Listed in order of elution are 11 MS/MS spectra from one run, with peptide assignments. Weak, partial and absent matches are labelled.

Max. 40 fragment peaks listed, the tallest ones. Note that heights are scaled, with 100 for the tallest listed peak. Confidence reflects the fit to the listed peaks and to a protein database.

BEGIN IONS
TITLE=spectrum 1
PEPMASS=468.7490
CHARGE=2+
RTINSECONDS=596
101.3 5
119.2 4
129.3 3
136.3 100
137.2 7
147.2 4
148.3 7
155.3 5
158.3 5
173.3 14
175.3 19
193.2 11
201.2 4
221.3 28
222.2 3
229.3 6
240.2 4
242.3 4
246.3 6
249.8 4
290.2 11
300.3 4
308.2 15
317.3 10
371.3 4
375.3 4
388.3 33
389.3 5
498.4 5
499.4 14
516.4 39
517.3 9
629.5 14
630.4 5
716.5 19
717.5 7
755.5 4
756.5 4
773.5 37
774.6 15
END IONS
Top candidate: YGSLQAAAR
Confidence: 0.99
Lower-ranked matches: nothing close
Peak labels: y1-17 158.3; y1 175.3; a2 193.2; b2 221.3; y2-17 229.3; y2 246.3; b3-18 290.2; y3-17 300.3; b3 308.2; y3 317.3; y4-17 371.3; y4 388.3; y4 M+1 389.3; y5-18 498.4; y5-17 499.4; y5 516.4; y5 M+1 517.3; y6 629.5; y6 M+1 630.4; y7 716.5; y7 M+1 717.5; y8-18 755.5; y8 773.5; y8 M+1 774.6

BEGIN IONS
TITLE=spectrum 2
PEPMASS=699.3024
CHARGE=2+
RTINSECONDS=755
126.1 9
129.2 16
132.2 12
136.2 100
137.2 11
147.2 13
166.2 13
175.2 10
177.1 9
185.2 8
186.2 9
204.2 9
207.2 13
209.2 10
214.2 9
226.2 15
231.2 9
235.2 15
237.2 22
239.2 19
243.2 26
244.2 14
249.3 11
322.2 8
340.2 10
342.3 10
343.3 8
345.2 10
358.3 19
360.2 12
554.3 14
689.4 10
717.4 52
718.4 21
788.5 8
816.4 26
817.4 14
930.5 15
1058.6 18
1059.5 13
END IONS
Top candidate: VHSDDYVNQYAS
Confidence: 0.99
Lower-ranked matches: nothing close
Peak labels: Imm-Y 136.2; y2 177.1; a2 209.2; b2 237.2; y3-18 322.2; y3 340.2; b5 554.3; a6 689.4; b6 717.4; b6 M+1 718.4; a7 788.5; b7 816.4; b7 M+1 817.4; b8 930.5; b9 1058.6; b9 M+1 1059.5

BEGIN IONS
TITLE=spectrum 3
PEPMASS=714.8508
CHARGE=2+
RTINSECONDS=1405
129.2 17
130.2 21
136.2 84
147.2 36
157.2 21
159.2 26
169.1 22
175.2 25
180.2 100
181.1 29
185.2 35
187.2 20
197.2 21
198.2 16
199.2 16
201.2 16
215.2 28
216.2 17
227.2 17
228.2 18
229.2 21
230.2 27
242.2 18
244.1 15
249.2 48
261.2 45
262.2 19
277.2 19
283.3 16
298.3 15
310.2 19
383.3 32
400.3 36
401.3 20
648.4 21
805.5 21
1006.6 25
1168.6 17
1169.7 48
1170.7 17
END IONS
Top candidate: IM[+15.9949]YSNGVTFPQR
Confidence: 0.70
Lower-ranked matches: nothing close
Peak labels: Imm-Y 136.2; y1-18 157.2; y1 175.2; b2 261.2; y3-17 383.3; y3 400.3; y5 648.4; y10 1168.6

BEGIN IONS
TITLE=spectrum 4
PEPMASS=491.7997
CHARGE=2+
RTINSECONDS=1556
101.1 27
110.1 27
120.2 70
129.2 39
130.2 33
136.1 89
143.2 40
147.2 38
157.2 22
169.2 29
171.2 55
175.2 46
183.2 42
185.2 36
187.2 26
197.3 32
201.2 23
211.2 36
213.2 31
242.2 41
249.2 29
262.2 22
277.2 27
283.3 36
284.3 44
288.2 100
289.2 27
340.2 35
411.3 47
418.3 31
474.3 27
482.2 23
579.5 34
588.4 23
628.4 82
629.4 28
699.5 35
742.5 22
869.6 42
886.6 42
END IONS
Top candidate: IGLAPLEAAK
Confidence: 0.99
Lower-ranked matches: nothing close
Peak labels: y1-18 129.2; a2 143.2; y1 147.2; b2 171.2; y2-17 201.2; b3 284.3; y3 289.2; y4 418.3; y6 628.4; y6 M+1 629.4; y7 699.5; y9 869.6

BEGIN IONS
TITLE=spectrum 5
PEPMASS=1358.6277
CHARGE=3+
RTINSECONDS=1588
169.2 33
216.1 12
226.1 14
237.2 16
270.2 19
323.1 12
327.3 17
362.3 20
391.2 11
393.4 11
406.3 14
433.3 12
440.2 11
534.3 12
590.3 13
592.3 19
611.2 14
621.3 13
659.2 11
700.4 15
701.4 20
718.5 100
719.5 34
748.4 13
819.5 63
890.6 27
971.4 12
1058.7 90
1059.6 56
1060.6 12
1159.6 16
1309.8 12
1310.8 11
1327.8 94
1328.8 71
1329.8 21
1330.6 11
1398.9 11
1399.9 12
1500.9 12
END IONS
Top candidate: TYQASSTAYQQSNPTQSATYSSGYTAPATPAATPSTATNK isolated at M+2
Confidence: 0.75
Lower-ranked matches: TYQASSTAYQQSN[+0.9840]PTQSATYSSGYTAPATPAATPSTATNK isolated at M+1, probability 0.05
A deamidated peptide is hard to tell from a heavier isotope of the unmodified one.
Peak labels (best match): a2 237.2; y3 362.3; b3 393.4; y4 433.3; y5 or b5-17 534.3; y6 or b6-17 621.3; y7-17 701.4; y7 718.5; y7 M+1 719.5; y8 819.5; y9 890.6; y11 1058.7; y11 M+1 1059.6; y12 1159.6; y14-18 1309.8; y14 1327.8; y14 M+1 1328.8; y15 1398.9

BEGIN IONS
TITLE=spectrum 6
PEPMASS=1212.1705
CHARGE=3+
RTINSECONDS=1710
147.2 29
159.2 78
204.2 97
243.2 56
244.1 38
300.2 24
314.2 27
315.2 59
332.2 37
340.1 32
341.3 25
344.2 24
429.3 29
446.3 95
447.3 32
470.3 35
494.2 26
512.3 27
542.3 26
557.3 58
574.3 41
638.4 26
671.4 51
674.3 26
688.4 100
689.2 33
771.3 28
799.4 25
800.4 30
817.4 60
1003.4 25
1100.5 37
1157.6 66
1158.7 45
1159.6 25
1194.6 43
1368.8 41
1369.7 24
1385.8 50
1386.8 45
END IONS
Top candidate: GSGGGGDWNNGGNQGGYGGGNQGGWGGNGPWENQNQGK isolated at M+1
Confidence: 0.85
Lower-ranked matches: nothing close
Peak labels: y1 147.2; Imm-W 159.2; y2 204.2; y3-18 314.2; y3-17 315.2; y3 332.2; y4-17 429.3; y4 446.3; y4 M+1 447.3; y5 574.3; y6-17 671.4; b8 674.3; y6 688.4; y6 M+1 689.2; b9-17 771.3; y7-18 799.4; y7-17 800.4; y7 817.4; y8 or b23(2+) 1003.4; y9 1100.5; y10 1157.6; y10 M+1 1158.7; y13 1385.8; y13 M+1 1386.8

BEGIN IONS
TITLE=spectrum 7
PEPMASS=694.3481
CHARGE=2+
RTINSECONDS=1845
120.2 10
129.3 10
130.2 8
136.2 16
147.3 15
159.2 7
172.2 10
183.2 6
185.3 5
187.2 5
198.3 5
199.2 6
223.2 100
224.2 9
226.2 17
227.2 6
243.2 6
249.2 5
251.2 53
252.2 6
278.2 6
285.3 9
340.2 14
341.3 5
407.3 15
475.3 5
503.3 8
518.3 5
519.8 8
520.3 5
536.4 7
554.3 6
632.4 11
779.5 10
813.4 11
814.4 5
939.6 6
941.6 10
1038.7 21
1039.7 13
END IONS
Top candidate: SYVPQNYEFIK
Confidence: 0.99
Lower-ranked matches: nothing close
Peak labels: Imm-F 120.2; y1-18 129.3; Imm-Y 136.2; y1 147.3; a2 223.2; y2-17 243.2; b2 251.2; y3 407.3; y4-18 518.3; y8(2+) 519.8; y4 536.4; y6 813.4; y6 M+1 814.4; y7 941.6; y8 1038.7; y8 M+1 1039.7

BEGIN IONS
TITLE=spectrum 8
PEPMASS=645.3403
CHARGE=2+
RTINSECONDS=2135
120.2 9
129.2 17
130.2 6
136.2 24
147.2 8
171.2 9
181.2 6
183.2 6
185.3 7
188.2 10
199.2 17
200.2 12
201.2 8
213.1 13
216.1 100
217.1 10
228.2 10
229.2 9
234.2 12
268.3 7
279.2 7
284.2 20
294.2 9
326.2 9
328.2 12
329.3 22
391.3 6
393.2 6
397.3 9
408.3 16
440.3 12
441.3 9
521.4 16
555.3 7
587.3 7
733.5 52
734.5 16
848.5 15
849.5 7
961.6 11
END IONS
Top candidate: TNIIDPDLNFK
Confidence: 0.99
Lower-ranked matches: nothing close
Peak labels: Imm-F 120.2; y1-18 129.2; y1 147.2; a2 188.2; b2-17 199.2; b2 216.1; y2 294.2; b3 329.3; y3-17 391.3; y3 408.3; y4 521.4; y6 733.5; y6 M+1 734.5; y7 848.5; y7 M+1 849.5; y8 961.6

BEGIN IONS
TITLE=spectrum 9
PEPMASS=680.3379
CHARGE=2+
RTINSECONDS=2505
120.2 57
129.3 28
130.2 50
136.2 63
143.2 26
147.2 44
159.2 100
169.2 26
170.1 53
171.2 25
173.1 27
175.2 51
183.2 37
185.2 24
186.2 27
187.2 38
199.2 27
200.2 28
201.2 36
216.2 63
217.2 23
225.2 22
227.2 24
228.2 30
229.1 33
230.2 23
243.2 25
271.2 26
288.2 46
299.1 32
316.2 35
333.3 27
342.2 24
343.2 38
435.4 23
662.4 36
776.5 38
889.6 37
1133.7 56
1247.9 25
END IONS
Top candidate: WEAANINDLWK
Confidence: 0.70
Lower-ranked matches: nothing close
Peak labels: y1-18 129.3; y1 147.2; a2 288.2; b2 316.2; y2 333.3

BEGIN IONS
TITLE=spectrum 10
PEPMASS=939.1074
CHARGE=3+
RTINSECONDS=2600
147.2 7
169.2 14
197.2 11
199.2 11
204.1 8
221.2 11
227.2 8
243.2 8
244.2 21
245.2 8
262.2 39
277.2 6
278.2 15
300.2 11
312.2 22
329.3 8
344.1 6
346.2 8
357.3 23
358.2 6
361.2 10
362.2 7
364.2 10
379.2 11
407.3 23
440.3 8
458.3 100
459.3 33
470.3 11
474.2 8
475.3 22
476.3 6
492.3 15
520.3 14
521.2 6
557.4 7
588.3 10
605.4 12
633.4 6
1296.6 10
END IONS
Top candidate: YGGELILGGSDPN[+0.9840]HYEGSFTYVPVDK
Confidence: 0.70
Lower-ranked matches: nothing close
Peak labels: y1 147.2; b2 221.2; y2-18 244.2; y2 262.2; b3 278.2; y3-17 344.1; y3 361.2; a4 379.2; b4 407.3; y4-18 440.3; y4 458.3; y4 M+1 459.3; b10(2+) 474.2; a5 492.3; b5 520.3; b5 M+1 521.2; y5 557.4; a6 605.4; b6 633.4

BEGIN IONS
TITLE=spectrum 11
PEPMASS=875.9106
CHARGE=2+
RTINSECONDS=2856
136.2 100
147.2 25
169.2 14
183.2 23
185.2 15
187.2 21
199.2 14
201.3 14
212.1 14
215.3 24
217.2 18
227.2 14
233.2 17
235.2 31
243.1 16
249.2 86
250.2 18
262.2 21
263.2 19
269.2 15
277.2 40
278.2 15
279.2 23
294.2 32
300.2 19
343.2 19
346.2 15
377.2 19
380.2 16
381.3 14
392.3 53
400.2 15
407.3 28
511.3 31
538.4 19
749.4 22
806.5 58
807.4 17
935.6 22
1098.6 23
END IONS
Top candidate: LYDFNYEGPNMLFK
Confidence: 0.99
Lower-ranked matches: nothing close
Peak labels: Imm-Y 136.2; y1 147.2; a2 249.2; b2 277.2; y2 294.2; b3 392.3; y3 407.3; a4 511.3; y4 538.4; y6 749.4; y7 806.5; y7 M+1 807.4; y8 935.6; y9 1098.6

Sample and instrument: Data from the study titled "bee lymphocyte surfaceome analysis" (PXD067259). The sample was obtained from Apis mellifera. Recorded for this sample: material: hemocytes; extract: cell-surface tryptic shaving peptides. Peptides were produced with trypsin as the protease. Acquisition: HCD on Orbitrap Exploris 240. Low-resolution MS/MS; allow 0.5 m/z on fragment masses.